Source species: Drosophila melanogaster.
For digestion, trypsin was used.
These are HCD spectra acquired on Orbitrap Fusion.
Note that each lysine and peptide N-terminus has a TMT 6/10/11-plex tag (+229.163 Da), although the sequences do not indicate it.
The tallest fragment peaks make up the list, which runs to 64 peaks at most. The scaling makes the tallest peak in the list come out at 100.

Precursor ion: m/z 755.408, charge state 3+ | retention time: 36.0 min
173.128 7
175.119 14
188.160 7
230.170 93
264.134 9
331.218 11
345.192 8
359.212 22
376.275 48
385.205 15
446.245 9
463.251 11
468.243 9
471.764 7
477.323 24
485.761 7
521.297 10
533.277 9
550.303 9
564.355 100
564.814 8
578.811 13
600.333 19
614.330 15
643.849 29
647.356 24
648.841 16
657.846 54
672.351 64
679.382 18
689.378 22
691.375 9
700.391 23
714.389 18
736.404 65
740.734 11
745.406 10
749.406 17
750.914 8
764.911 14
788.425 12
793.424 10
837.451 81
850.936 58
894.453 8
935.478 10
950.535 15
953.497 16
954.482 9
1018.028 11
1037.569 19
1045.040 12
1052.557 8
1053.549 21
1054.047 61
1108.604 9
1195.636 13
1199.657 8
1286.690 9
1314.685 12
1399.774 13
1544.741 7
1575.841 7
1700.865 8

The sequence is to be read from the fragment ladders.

The uncharged mass of the precursor at m/z 755.408 (3+) is 2263.202 Da.

y ladder from the C-terminus, baseline water + proton = 19.018:
y1 376.275: +357.257 = K(+229.16)
y2 477.323: +101.048 = T
y3 564.355: +87.032 = S
y4 679.382: +115.027 = D
y5 736.404: +57.022 = G
y6 837.451: +101.047 = T
y7 950.535: +113.084 = L/I
y8 1037.569: +87.034 = S
y9 1108.604: +71.035 = A
y10 1195.636: +87.032 = S
y 1575.841: +380.205 = an unread stretch
From the end of the y ladder to the whole peptide (MH+): 688.37 = an unread stretch

For the b series, read from the N-terminus and start from a proton (1.007):
b1 359.212: +358.205 = E with the terminal +229.16
b2 446.245: +87.033 = S
b3 533.277: +87.032 = S
b4 689.378: +156.101 = R
b 1314.685: +625.307 = an unread stretch
b 1700.865: +386.180 = an unread stretch
Whole peptide (MH+, less water) minus the last b ion: 545.33 = an unread stretch

Putting the steps together: ESSR<gap 380.205>SASLTGDSTK. This is not a full sequence. Leu and Ile weigh the same, so both are written L.

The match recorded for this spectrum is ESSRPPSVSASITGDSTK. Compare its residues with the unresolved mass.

380.205: PPSV, 380.206 by calculation
The whole peptide comes to 2263.206 Da, against 2263.202 measured.

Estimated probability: 0.99
Identified fragments:
  376.275 y1 +K
  477.323 y2 +T
  564.355 y3 +S
  679.382 y4 +D
  736.404 y5 +G
  837.451 y6 +T
  950.535 y7 +I
  1037.569 y8 +S
  1108.604 y9 +A
  1195.636 y10 +S
  691.375 y12(2+) +SV
  1575.841 y14 +PP
  788.425 y14(2+)
  359.212 b1 +E
  446.245 b2 +S
  533.277 b3 +S
  689.378 b4 +R
  345.192 b4(2+)
  485.761 b7(2+) +PPS
  578.811 b9(2+) +VS
  614.330 b10(2+) +A
  1314.685 b11 +S
  657.846 b11(2+)
  714.389 b12(2+) +I
  764.911 b13(2+) +T
  793.424 b14(2+) +G
  1700.865 b15 +D
  850.936 b15(2+)
  894.453 b16(2+) +S
  672.351 b4-NH3
  385.205 b5-NH3(2+)
  1052.557 b8-NH3
  648.841 b11-H2O(2+)
  331.218 a1
  1286.690 a11
  749.406 p-H2O(3+)
  468.243 int PPSVS
  230.170 intact tag